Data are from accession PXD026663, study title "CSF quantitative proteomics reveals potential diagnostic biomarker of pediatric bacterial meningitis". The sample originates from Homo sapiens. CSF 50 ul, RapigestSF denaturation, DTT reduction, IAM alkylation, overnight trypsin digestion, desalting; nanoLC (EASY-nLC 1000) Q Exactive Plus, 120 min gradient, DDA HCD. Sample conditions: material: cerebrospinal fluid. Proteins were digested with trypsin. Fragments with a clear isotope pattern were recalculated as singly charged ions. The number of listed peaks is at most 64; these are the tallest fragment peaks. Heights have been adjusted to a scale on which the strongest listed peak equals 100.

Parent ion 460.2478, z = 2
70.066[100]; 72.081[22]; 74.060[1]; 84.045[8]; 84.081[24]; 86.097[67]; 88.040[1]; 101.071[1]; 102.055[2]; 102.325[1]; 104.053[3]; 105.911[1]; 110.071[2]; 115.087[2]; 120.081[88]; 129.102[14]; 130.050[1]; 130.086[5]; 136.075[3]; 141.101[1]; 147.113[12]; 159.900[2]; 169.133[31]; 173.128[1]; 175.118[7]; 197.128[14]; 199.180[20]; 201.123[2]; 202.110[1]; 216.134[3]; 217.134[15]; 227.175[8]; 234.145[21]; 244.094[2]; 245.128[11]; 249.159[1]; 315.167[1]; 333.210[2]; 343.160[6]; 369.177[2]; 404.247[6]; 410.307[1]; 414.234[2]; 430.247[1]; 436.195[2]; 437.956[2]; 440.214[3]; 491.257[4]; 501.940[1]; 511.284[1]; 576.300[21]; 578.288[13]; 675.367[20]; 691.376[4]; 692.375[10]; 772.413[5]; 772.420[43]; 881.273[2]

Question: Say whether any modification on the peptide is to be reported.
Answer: Nope.

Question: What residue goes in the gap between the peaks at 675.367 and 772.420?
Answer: The peaks are 97.053 apart, matching proline (P) with residue mass 97.053.

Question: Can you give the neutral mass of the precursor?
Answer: The neutral mass is 918.481 Da, from (m/z − 1.00728) × 2.

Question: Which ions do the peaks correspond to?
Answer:
147.113	y1
234.145	y2
333.210	y3
404.247	y4
576.300	y6
675.367	y7
772.420	y8
245.128	b2
129.102	y1-H2O
130.086	y1-NH3
216.134	y2-H2O
217.134	a2
169.133	internal PV-CO
197.128	internal PV
244.094	internal GDA
343.160	internal VGDA
369.177	internal PVGD
440.214	internal PVGDA
70.066	imm(P)
72.081	imm(V)
84.081	imm(K-NH3)
88.040	imm(D)
120.081	imm(F)

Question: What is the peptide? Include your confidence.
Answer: FPVGDAVSK
P(correct): 0.99

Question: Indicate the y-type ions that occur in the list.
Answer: y1, y2, y3, y4, y6, y7 and y8.

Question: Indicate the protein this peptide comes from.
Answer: Complement C4-A (C4A, P0C0L4), residues 921 to 929; number of other genes with the same peptide: 1.